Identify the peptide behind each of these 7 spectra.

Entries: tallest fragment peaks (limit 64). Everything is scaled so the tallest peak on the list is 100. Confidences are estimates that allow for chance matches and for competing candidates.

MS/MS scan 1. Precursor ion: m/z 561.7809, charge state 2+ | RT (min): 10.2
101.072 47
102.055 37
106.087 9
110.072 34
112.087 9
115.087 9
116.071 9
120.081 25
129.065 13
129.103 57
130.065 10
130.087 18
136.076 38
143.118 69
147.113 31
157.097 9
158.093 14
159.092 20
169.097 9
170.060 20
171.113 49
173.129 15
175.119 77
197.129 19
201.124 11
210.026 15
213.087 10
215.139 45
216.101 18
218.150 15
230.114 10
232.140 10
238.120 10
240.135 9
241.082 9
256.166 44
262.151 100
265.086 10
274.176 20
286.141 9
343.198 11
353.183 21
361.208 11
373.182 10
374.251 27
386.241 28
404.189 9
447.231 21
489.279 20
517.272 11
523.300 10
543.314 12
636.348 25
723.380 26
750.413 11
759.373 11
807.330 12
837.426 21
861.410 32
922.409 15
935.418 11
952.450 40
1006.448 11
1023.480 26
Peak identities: [(175.119, "y1"), (374.251, "y3"), (489.279, "y4"), (636.348, "y5"), (723.380, "y6"), (837.426, "y7"), (952.450, "y8"), (1023.480, "y9"), (171.113, "b2"), (286.141, "b3"), (158.093, "y1-17"), (935.418, "y8-17"), (143.118, "a2"), (112.087, "immonium R-17"), (120.081, "immonium F")]
Candidate peptides:
1. VADNSFDAKR | near certain, 99%
Molecular formula: C47H75N15O17
Mass error: +0.6 ppm
Cleavages seen: 8 of 9
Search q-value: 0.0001
Order not shown by the fragments: A8-K9

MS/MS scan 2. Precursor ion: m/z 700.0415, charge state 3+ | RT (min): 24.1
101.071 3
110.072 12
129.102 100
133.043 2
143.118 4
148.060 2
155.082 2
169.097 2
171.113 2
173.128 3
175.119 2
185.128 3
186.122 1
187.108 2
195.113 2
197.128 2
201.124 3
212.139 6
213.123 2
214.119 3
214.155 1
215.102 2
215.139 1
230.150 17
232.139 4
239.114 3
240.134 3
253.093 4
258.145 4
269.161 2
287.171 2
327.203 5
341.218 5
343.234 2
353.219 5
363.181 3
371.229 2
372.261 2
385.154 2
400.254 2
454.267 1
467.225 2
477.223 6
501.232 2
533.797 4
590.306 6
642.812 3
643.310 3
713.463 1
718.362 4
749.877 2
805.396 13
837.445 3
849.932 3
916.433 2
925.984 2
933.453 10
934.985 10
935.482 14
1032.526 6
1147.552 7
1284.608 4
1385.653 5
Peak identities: [(175.119, "y1"), (232.139, "y2"), (363.181, "y3"), (477.223, "y4"), (239.114, "y4^2"), (590.306, "y5"), (718.362, "y6"), (805.396, "y7"), (933.453, "y8"), (467.225, "y8^2"), (1032.526, "y9"), (1147.552, "y10"), (1284.608, "y11"), (642.812, "y11^2"), (1385.653, "y12"), (749.877, "y13^2"), (849.932, "y15^2"), (934.985, "y17^2"), (230.150, "b2"), (287.171, "b3"), (400.254, "b4"), (713.463, "b7"), (533.797, "b10^2"), (916.433, "y8-17"), (925.984, "y17-18^2"), (212.139, "b2-18"), (213.123, "b2-17"), (269.161, "b3-18"), (372.261, "a4"), (143.118, "int. GL-28"), (171.113, "int. GL"), (173.128, "int. LS-28"), (186.122, "int. KG"), (187.108, "int. DV-28"), (197.128, "int. LT-18"), (201.124, "int. LS"), (215.102, "int. DV"), (215.139, "int. LT"), (240.134, "int. GLS-18"), (253.093, "int. HD"), (258.145, "int. GLS"), (371.229, "int. GLSI"), (101.071, "immonium Q"), (110.072, "immonium H"), (643.310, "y11^2 M+1"), (935.482, "y17^2 M+1")]
Candidate peptides:
1. TKGLSILTHDVQSQLNMGR | near certain, 99%
Molecular formula: C88H152N28O29S
Mass error: +1.2 ppm
Cleavages seen: 16 of 18
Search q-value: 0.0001
Order not shown by the fragments: T1-K2, S5-I6

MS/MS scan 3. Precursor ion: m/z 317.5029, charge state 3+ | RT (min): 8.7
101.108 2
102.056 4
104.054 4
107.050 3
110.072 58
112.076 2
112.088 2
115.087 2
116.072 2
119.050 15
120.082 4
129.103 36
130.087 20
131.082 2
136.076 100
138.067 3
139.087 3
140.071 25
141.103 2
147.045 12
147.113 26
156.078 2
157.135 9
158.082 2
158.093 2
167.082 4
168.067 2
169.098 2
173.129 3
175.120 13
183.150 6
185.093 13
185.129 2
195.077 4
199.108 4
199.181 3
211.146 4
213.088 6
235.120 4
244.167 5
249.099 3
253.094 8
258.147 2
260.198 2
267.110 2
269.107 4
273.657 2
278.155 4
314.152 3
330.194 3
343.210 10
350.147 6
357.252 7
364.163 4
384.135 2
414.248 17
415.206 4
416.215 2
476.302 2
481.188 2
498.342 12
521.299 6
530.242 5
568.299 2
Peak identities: [(147.113, "y1"), (260.198, "y2"), (357.252, "y3"), (129.103, "y1-18"), (130.087, "y1-17"), (213.088, "b2-18"), (102.056, "a1"), (364.163, "int. PEH"), (101.108, "immonium K"), (110.072, "immonium H")]
Candidate peptides:
1. ETPEHPLK | very likely, 90%
Molecular formula: C42H67N11O14
Mass error: -0.0 ppm
Cleavages seen: 3 of 7
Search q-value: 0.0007
Order not shown by the fragments: E1-H5

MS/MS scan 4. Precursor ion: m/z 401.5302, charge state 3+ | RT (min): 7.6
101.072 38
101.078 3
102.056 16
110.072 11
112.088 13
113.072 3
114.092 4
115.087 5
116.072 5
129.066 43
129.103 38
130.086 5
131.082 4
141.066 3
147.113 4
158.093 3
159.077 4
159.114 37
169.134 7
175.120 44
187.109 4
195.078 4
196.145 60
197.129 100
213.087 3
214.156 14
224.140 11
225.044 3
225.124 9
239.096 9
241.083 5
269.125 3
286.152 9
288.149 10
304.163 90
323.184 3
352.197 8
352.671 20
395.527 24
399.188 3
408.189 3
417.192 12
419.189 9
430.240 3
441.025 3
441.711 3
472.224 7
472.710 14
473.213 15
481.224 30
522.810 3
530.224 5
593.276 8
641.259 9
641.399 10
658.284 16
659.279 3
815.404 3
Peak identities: [(175.120, "y1"), (304.163, "y2"), (419.189, "y3"), (288.149, "y4^2"), (352.671, "y5^2"), (417.192, "y6^2"), (481.224, "y7^2"), (158.093, "y1-17"), (286.152, "y2-18"), (408.189, "y6-18^2"), (472.710, "y7-17^2"), (224.140, "b2-18"), (225.124, "b2-17"), (352.197, "b3-18"), (101.072, "a1"), (214.156, "a2"), (395.527, "p-18^3"), (530.224, "int. EERD"), (102.056, "immonium E"), (112.088, "immonium R-17"), (473.213, "y7-17^2 M+1")]
Candidate peptides:
1. QIQEERDER | near certain, 99%
Molecular formula: C47H79N17O20
Mass error: +0.0 ppm
Cleavages seen: 7 of 8
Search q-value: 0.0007
Order not shown by the fragments: Q1-I2

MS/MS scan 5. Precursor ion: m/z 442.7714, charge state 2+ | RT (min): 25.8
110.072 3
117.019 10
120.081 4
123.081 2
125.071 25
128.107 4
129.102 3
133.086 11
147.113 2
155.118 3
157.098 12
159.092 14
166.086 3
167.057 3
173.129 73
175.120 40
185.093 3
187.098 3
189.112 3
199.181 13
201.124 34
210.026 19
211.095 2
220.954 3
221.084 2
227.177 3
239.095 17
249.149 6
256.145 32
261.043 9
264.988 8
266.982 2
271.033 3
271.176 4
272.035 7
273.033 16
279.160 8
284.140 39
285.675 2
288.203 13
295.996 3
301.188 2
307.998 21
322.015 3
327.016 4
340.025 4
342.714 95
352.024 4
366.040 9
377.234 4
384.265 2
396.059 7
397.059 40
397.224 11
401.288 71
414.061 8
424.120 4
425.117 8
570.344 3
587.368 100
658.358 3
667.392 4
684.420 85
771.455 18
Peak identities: [(175.120, "y1"), (288.203, "y2"), (401.288, "y3"), (587.368, "y4"), (684.420, "y5"), (342.714, "y5^2"), (771.455, "y6"), (201.124, "b2"), (271.176, "y2-17"), (384.265, "y3-17"), (570.344, "y4-17"), (285.675, "y4-17^2"), (667.392, "y5-17"), (173.129, "a2"), (157.098, "int. SP-28"), (185.093, "int. SP"), (199.181, "int. LL-28"), (227.177, "int. LL"), (256.145, "int. PW-28"), (284.140, "int. PW"), (397.224, "int. PWL"), (159.092, "immonium W")]
Candidate peptides:
1. ISPWLLR | near certain, 99%
Molecular formula: C43H69N11O9
Mass error: +0.3 ppm
Cleavages seen: 6 of 6
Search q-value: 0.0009
Order not shown by the fragments: none

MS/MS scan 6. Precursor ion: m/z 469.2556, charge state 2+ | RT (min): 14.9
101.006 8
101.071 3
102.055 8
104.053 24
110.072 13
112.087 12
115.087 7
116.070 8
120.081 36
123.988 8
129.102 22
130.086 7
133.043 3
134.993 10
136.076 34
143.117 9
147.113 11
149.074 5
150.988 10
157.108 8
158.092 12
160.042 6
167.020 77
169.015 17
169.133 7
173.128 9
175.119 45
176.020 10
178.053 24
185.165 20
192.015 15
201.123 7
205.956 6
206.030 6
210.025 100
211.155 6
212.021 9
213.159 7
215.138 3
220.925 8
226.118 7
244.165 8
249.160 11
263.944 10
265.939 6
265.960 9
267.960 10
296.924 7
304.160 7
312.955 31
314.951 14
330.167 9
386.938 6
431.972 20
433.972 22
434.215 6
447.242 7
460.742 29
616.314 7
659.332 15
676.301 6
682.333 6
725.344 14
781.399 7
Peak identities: [(175.119, "y1"), (682.333, "y5"), (781.399, "y6"), (616.314, "b5"), (157.108, "y1-18"), (158.092, "y1-17"), (460.742, "p-17^2"), (112.087, "immonium R-17"), (120.081, "immonium F"), (133.043, "immonium C(cam)")]
Candidate peptides:
1. RVC[Carbamidomethyl]VTFR | very likely, 95%
Molecular formula: C40H68N14O10S
Mass error: +0.3 ppm
Cleavages seen: 4 of 6
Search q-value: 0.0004
Order not shown by the fragments: C3-T5

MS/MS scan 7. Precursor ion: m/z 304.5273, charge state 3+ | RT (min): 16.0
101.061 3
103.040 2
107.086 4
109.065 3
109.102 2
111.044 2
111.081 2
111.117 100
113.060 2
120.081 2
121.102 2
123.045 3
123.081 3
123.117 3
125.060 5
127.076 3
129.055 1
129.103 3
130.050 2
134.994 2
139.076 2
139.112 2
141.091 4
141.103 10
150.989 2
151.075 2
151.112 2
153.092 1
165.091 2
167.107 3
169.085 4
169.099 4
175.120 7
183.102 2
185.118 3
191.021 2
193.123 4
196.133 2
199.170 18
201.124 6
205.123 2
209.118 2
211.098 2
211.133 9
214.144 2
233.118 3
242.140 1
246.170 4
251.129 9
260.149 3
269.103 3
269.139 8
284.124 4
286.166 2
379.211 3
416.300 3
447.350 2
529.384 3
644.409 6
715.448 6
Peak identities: [(175.120, "y1"), (416.300, "y3"), (529.384, "y4"), (644.409, "y5"), (715.448, "y6")]
Candidate peptides:
1. VPADLLKR | very likely, 90%
Molecular formula: C41H74N12O11
Mass error: +0.1 ppm
Cleavages seen: 5 of 7
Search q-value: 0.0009
Order not shown by the fragments: V1-P2, L6-K7

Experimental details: Taxonomy: Homo sapiens. Peptides were generated by digestion with trypsin. Instrument = Orbitrap Fusion Lumos; fragmentation = HCD.